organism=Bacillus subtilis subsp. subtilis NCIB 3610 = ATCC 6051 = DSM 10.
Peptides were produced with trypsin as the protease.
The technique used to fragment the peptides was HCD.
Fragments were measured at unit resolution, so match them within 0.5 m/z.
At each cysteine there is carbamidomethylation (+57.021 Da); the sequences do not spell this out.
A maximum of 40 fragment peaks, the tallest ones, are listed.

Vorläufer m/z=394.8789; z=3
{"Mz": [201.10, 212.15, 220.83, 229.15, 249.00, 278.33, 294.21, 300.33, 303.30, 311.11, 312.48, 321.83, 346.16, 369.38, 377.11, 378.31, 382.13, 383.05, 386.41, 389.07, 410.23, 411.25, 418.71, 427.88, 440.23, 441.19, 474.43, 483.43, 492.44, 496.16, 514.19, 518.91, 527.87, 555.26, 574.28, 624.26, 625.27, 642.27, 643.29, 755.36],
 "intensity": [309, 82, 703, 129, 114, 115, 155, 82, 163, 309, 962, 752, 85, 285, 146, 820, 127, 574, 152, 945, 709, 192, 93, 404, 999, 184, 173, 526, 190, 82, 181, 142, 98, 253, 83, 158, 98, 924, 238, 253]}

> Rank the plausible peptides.
QAEVISDHRK
Probability: 99%

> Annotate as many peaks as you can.
y2: 303.30
y3: 440.23
y3++: 220.83
y4: 555.26
y4++: 278.33
y5: 642.27
y5++: 321.83
y6: 755.36
y6++: 378.31
y7++: 427.88
y8++: 492.44
y9++: 527.87
y5-H2O: 624.26
y7-H2O++: 418.71
b3-H2O: 311.11
b9++ or y9-H2O++: 518.91
prec-H2O+++: 389.07
y3 M+1: 441.19
y5 M+1: 643.29

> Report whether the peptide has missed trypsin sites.
1 missed: after R9.

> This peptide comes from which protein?
Transcriptional repressor SdpR (sdpR, O32242), residues 50 to 59.